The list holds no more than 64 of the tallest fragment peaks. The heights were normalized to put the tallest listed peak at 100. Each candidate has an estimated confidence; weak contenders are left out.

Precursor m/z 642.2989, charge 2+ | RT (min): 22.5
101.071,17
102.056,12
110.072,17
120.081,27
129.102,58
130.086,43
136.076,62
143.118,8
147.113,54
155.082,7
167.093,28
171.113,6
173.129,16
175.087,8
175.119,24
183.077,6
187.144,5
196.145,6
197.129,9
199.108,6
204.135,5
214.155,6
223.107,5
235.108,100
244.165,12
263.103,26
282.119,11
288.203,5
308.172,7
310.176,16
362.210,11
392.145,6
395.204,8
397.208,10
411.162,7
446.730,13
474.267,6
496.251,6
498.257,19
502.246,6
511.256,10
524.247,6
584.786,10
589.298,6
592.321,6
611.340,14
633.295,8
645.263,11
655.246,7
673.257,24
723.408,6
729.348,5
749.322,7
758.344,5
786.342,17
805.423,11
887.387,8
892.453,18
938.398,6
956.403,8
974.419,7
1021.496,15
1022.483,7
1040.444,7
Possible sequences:
1. DFESH(+57.02)ITSYK, 0.90
Modifications: carbamidomethylation on H5 | Monoisotopic mass: 1282.5830 Da | Error: +0.2 ppm | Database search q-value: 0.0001 | Measured neutral mass: 1282.583 Da | Order not shown by the fragments: none
Annotated peaks: 235.108 [a2]; 136.076 [imm Y]; 129.102 [y1-H2O]; 147.113 [y1]; 130.086 [y1-NH3]; 120.081 [imm F]; 263.103 [b2]; 673.257 [b5]; 498.257 [y4]; 892.453 [y7]; 786.342 [b6]; 110.072 [imm H]; 310.176 [y2]; 1021.496 [y8]; 611.340 [y5]; 446.730 [y7++]; 102.056 [imm E]; 645.263 [a5]; 805.423 [y6]; 282.119 [SH(+57.02) internal]; 397.208 [y3]; 511.256 [y8++]; 584.786 [y9++]; 633.295 [precursor-H2O++]; 956.403 [b8-H2O]; 395.204 [SH(+57.02)I internal]; 887.387 [b7]; 974.419 [b8]; 411.162 [ESH(+57.02) internal]; 308.172 [H(+57.02)I internal]; 655.246 [b5-H2O]; 496.251 [SH(+57.02)IT internal]; 502.246 [y8-H2O++]; 524.247 [ESH(+57.02)I internal]; 392.145 [b3]; 758.344 [a6]

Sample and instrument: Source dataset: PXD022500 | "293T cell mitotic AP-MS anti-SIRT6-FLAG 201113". Organism of origin: Homo sapiens. The enzyme used for digestion was trypsin. The spectra come from Q Exactive HF, and fragmentation was by HCD.